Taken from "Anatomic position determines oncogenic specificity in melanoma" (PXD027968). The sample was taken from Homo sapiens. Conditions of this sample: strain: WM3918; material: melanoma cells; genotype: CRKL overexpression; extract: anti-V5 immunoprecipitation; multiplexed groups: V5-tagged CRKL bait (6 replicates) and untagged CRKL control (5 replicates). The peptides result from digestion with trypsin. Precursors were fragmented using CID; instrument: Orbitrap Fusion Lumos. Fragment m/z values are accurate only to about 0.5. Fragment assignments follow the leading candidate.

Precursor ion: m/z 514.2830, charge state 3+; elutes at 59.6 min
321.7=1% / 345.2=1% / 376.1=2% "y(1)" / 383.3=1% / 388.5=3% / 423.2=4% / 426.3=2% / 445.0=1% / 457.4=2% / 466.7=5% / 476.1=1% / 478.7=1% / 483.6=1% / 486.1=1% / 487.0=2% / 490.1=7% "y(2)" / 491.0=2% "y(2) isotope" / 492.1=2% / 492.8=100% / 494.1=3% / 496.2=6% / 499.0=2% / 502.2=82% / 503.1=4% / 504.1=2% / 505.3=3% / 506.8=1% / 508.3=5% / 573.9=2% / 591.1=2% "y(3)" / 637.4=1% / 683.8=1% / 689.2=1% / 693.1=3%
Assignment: [+229.1629]-TNPFSSSTNK[+229.1629]
Estimated probability: 90%
Modifications: a TMT 6/10/11-plex tag on the N-terminus and a TMT 6/10/11-plex tag on K10
Chemical formula: C61[13C]8H111N15[15N]2O22
Calculated mass: 1539.8299 Da
Share of listed intensity explained: 5%
Backbone bonds with an ion: 3 of 9
Neutral mass: 1539.827 Da
Stretches of unproven order: T1-S7